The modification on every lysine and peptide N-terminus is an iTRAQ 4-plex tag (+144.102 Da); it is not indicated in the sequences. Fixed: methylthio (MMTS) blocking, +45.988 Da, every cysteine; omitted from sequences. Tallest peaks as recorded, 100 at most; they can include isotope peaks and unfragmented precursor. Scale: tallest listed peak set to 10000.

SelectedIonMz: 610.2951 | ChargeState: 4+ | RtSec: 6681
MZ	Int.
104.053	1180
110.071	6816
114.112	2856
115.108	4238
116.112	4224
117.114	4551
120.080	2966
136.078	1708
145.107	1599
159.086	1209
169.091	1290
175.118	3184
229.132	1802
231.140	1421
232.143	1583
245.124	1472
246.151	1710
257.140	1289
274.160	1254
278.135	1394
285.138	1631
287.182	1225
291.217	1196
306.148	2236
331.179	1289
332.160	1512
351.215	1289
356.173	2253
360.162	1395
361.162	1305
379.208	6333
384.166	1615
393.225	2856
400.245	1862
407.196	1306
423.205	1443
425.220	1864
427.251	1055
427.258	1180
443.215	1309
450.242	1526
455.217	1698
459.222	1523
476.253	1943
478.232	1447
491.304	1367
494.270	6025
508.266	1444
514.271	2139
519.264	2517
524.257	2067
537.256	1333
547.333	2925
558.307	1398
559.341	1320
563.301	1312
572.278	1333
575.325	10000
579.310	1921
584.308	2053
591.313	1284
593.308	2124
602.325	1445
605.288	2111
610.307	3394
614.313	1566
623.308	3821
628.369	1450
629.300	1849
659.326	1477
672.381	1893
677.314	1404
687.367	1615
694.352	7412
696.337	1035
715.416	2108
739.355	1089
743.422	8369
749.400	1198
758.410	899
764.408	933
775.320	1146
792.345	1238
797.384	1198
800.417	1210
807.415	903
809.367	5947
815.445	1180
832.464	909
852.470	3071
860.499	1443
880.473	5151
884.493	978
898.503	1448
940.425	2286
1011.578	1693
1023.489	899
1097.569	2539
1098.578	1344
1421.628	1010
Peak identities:
* 175.118 = y1
* 246.151 = y2
* 393.225 = y3
* 494.270 = y4
* 623.308 = y5
* 694.352 = y6
* 809.367 = y7
* 940.425 = y8
* 232.143 = b1
* 379.208 = b2
* 575.325 = b4
* 672.381 = b5
* 743.422 = b6
* 880.473 = b7
* 514.271 = b8 2+
* 593.308 = b10 2+
* 1023.489 = b18 2+
* 229.132 = y2-NH3
* 476.253 = y4-H2O
* 677.314 = y6-NH3
* 792.345 = y7-NH3
* 584.308 = b10-H2O 2+
* 351.215 = a2
* 547.333 = a4
* 524.257 = PAHFA internal
* 104.053 = imm M
* 110.071 = imm H
* 120.080 = imm F
* 145.107 = cleaved tag
* 114.112 = tag reporter
* 115.108 = tag reporter
* 116.112 = tag reporter
* 117.114 = tag reporter
Matches:
#1 SFPVPAHFASQANMDAETFAR 99%
Modifications: only the fixed ones; Elemental formula: C106[13C]3H160N29[15N]O32S; Calculated monoisotopic mass: 2437.1607 Da; Intensity explained: 53%; Backbone bonds with an ion: 16 of 20; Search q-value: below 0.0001; Protein match: Acetyl-coenzyme A synthetase (acs, A0A2W1KCC9); Species: Acidithiobacillus ferrooxidans; Precursor neutral mass: 2437.151 Da; Stretches of unproven order: P3-V4, A9-S10, Q11-N13

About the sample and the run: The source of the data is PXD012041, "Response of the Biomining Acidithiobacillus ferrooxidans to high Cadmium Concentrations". Sampled organism(s): Acidithiobacillus ferrooxidans ATCC 53993. Experimental condition: strain: ATCC 53993; material: cells; itraq mix: control (114), adapted to 100 mM CdSO4 (115), 60 min shock in 75 mM CdSO4 (116). Proteins were subjected to digestion with trypsin. Tandem mass spectra were obtained on TripleTOF 5600.